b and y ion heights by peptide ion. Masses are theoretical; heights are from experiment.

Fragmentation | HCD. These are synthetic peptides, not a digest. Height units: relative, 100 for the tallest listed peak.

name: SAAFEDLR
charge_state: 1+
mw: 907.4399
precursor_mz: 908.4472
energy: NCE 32
m/z	intensità	assegnazione
159.08	4	b2
175.12	24	y1
230.11	12	b3
288.20	100	y2
377.18	4	b4
403.23	9	y3
506.22	3	b5
532.27	1	y4
621.25	5	b6
679.34	2	y5
734.34	1	b7
750.38	3	y6
END

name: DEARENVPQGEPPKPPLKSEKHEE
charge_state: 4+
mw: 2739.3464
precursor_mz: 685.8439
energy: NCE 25
m/z	intensità	assegnazione
148.06	9	y1
245.08	6	b2
358.15	7	b6²⁺
379.67	3	y6²⁺
407.69	6	b7²⁺
414.16	12	y3
456.21	6	b8²⁺
505.94	27	y13³⁺
520.24	6	b9²⁺
542.26	3	y4
548.75	9	b10²⁺
597.31	11	y10²⁺
643.00	53	y17³⁺
709.89	6	y12²⁺
715.30	32	b6
758.41	65	y13²⁺
814.37	100	b7
851.44	29	y15²⁺
915.47	7	y16²⁺
964.00	16	y17²⁺
1039.48	5	b9
1193.62	4	y10
END

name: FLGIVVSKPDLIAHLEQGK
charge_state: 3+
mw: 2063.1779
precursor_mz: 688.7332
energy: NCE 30
m/z	intensità	assegnazione
147.11	11	y1
204.13	8	y2
261.16	59	b2
318.18	68	b3
332.19	10	y3
356.19	3	y6²⁺
391.71	7	y7²⁺
431.27	22	b4
461.24	11	y4
504.80	7	y9²⁺
530.33	9	b5
562.31	2	y10²⁺
574.32	16	y5
610.84	22	y11²⁺
629.40	4	b6
674.88	18	y12²⁺
711.38	11	y6
718.40	41	y13²⁺
767.93	52	y14²⁺
782.42	19	y7
817.47	100	y15²⁺
874.01	11	y16²⁺
895.50	6	y8
902.52	92	y17²⁺
959.06	5	y18²⁺
959.54	6	b18²⁺
1123.61	4	y10
1220.66	33	y11
END

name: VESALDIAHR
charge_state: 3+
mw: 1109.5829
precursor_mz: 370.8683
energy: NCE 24
m/z	intensità	assegnazione
156.59	2	y2²⁺
175.12	19	y1
192.11	3	y3²⁺
229.12	45	b2
248.65	10	y4²⁺
306.17	10	y5²⁺
312.18	27	y2
316.15	3	b3
362.71	41	y6²⁺
383.21	71	y3
387.19	18	b4
398.23	18	y7²⁺
441.74	56	y8²⁺
496.30	51	y4
500.27	3	b5
506.26	16	y9²⁺
611.33	100	y5
615.30	4	b6
724.41	43	y6
795.45	12	y7
882.48	2	y8
END

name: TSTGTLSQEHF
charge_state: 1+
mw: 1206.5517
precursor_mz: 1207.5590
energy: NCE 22
m/z	intensità	assegnazione
303.15	22	y2
432.19	10	y3
560.25	14	y4
647.28	47	y5
905.42	43	b9
918.43	16	y8
1019.48	13	y9
1042.48	100	b10
END

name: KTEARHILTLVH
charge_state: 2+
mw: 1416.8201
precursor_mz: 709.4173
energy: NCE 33
m/z	intensità	assegnazione
156.08	100	y1
230.15	1	b2
255.15	17	y2
359.19	1	b3
362.20	1	b6²⁺
368.23	2	y3
418.74	3	b7²⁺
469.28	3	y4
475.28	4	b8²⁺
525.81	11	b9²⁺
530.32	1	y9²⁺
582.35	10	b10²⁺
582.36	10	y5
586.33	3	b5
631.88	3	b11²⁺
645.37	1	y11²⁺
723.39	2	b6
836.47	3	b7
949.56	3	b8
1050.61	2	b9
1059.64	1	y9
1163.69	7	b10
1188.68	1	y10
1262.76	7	b11
END

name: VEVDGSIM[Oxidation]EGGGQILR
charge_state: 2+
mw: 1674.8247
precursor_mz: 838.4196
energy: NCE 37
m/z	intensità	assegnazione
175.12	28	y1
229.12	100	b2
288.20	14	y2
328.19	5	b3
401.29	9	y3
443.21	3	b4
488.75	3	y9²⁺
500.24	1	b5
529.35	3	y4
545.29	1	y10²⁺
586.37	9	y5
587.27	2	b6
643.39	17	y6
700.41	71	y7
829.45	51	y8
847.39	1	b8
976.49	27	y9
1089.57	7	y10
1176.60	4	y11
1233.63	8	y12
1348.65	8	y13
1447.72	2	y14
END

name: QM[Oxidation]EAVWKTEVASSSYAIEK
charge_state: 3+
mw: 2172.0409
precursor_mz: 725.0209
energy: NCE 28
m/z	intensità	assegnazione
147.11	36	y1
276.10	10	b2
276.16	23	y2
389.24	20	y3
460.28	12	y4
575.25	22	b5
623.34	11	y5
710.37	39	y6
761.33	12	b6
797.40	51	y7
799.91	54	y14²⁺
849.44	11	y15²⁺
884.44	93	y8
884.96	10	y16²⁺
949.48	37	y17²⁺
955.47	100	y9
1054.54	43	y10
1284.63	30	y12
END